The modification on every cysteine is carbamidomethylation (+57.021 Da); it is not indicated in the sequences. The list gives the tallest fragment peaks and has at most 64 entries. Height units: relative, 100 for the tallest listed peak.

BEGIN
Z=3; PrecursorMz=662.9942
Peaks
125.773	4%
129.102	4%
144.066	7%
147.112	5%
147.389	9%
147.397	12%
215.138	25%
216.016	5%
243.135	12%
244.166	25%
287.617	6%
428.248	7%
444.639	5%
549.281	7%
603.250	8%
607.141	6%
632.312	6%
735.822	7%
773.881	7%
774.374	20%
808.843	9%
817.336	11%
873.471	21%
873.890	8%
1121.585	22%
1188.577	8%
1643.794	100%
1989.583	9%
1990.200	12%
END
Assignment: EITPPSSSPSMSETKPSPK - good
Modifications: none | Calculated mass: 1985.9616 Da | Error: -0.4 ppm | Explained intensity: 55% | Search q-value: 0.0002 | Protein match: C-type lectin domain-containing protein 180-like isoform X1 (LOC113494897, A0A7E5VLP3) | Residues: 338-356 | Protein's organism: Trichoplusia ni
Peak identities:
  129.10 y1-H2O
  147.11 y1
  215.14 a2
  243.14 b2
  244.17 y2
  428.25 y4
  773.88 y15^2
  873.47 y8
  1188.58 y11
  1643.79 y16

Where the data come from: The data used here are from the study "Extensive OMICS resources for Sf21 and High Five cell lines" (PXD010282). Species in the dataset: Spodoptera frugiperda and Trichoplusia ni. Sample details: strain: High Five; material: cells; extract: tryptic peptides, high pH reversed-phase prefractionated; method: MaxQuant Andromeda peak list, HCD FTMS. Digested with trypsin. Fragments with a clear isotope pattern were recalculated as singly charged ions.